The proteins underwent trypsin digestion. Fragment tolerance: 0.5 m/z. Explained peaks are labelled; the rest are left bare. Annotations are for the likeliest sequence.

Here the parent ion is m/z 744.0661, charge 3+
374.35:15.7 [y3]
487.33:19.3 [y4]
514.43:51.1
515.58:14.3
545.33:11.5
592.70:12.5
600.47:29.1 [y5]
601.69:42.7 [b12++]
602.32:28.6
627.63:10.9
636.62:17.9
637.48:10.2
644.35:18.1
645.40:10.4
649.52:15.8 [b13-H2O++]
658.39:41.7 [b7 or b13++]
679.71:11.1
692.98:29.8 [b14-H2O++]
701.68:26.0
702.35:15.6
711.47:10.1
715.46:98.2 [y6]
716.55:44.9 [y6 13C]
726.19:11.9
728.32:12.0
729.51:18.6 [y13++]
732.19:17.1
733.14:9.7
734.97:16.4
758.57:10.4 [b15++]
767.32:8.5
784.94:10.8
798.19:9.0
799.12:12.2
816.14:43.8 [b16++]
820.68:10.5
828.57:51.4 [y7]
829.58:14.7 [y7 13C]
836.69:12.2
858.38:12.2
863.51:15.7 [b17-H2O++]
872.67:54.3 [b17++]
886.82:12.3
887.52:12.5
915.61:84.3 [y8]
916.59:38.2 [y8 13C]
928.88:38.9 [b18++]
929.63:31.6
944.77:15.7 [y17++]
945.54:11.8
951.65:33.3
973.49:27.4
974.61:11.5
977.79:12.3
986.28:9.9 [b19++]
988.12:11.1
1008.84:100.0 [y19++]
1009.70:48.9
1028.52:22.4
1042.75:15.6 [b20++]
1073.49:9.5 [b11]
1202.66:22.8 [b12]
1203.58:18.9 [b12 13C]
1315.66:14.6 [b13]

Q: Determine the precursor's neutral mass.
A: The value is 2229.176 Da, the product of (m/z − 1.00728) and 3.

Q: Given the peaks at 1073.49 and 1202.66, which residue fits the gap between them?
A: Subtraction gives 129.17, which matches the residue mass of glutamate (E) (129.04).

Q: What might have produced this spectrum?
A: ITGADAEDKTAEISIDIINLK (99%)

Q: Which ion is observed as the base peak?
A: The peak at m/z 1008.84 belongs to y19++, i.e. the last 19 residues (GADAEDKTAEISIDIINLK), charge 2+.